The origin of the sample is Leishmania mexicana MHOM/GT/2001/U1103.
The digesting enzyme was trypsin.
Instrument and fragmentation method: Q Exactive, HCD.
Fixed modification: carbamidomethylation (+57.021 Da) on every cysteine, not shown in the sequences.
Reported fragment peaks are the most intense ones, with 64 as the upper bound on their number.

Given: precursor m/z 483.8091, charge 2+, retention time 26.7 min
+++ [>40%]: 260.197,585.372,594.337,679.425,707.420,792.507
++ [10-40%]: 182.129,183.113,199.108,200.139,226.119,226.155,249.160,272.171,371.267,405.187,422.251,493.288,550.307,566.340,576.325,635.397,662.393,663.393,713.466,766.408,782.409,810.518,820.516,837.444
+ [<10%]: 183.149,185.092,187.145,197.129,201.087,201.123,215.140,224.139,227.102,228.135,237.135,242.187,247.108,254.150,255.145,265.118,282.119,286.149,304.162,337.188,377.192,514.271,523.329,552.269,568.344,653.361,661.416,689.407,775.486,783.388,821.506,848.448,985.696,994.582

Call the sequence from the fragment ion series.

Precursor m/z 483.8091 at 2+ works out to 965.604 Da neutral mass.

y ladder from the C-terminus, baseline water + proton = 19.018:
y2 260.197: +241.179 = a gap that fits K + L/I (order open)
y? 713.466: +453.269 = a gap, left open
y? 810.518: +97.052 = P
The last y ion falls 156.09 short of MH+, which corresponds to R

b series from the N-terminal end, starting value H+ (1.007):
b? 422.251: +421.244 = a gap, left open
b? 493.288: +71.037 = A
b? 594.337: +101.049 = T
b? 707.420: +113.083 = L/I
b? 820.516: +113.096 = L/I
MH+ less water exceeds the last b ion by 128.08, corresponding to K

b 422.251 plus y 713.466 differs from the neutral mass plus two protons by 168.10 = a gap that fits A + P (order open)

That gives RP[gap 168.10]ATLLK; these steps do not settle the rest. Any L could be I.

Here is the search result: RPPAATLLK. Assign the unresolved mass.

Gap 168.10 -> PA (168.090)
Total: 965.602 Da calculated, 965.604 Da from the precursor.

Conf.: 99%
Peaks accounted for:
b2-NH3: 237.135
y2-H2O: 242.187
y2: 260.197
int PPAA: 337.188
b4: 422.251
b5: 493.288
a6: 566.340
b6-H2O: 576.325
b6: 594.337
a7: 679.425
b7-H2O: 689.407
b7: 707.420
y7: 713.466
y8-H2O: 792.507
y8: 810.518
b8: 820.516